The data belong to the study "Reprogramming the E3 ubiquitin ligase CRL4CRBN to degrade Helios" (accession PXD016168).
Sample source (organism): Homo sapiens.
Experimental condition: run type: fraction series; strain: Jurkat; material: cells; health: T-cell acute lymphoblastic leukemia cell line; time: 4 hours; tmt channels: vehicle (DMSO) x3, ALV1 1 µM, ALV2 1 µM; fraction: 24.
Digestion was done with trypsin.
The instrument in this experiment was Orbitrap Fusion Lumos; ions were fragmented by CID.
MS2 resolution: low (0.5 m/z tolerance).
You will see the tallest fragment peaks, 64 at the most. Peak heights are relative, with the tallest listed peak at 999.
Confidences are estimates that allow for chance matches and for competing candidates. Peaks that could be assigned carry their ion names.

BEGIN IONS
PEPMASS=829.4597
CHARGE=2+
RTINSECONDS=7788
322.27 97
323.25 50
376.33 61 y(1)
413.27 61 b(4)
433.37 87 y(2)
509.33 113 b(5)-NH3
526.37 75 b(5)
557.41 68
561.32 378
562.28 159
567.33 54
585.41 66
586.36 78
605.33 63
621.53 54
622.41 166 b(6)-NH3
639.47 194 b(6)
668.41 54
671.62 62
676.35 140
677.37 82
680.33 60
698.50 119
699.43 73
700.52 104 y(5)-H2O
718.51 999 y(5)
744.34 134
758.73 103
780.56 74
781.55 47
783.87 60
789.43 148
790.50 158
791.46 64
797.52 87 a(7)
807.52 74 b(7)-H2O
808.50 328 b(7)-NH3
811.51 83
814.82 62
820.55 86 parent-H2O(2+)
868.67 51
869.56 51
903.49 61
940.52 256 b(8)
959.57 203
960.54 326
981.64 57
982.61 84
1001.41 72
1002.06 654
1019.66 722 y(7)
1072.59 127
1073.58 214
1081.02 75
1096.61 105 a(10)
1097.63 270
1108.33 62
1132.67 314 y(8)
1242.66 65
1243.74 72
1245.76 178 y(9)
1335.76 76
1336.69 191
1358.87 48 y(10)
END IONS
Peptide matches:
#1 NGQILLWDPSTGK(+229.16) (very strong, 99%)
Modifications: a TMT 6/10/11-plex tag on K13 | Chemical formula: C72[13C]4H121N18[15N]O22 | Mass error: +0.6 ppm | Intensity explained: 43% | Bond coverage: 7 of 12 | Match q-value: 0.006 | Measured neutral mass: 1656.905 Da | Residues the ladder does not order: N1-Q3, W7-D8, P9-T11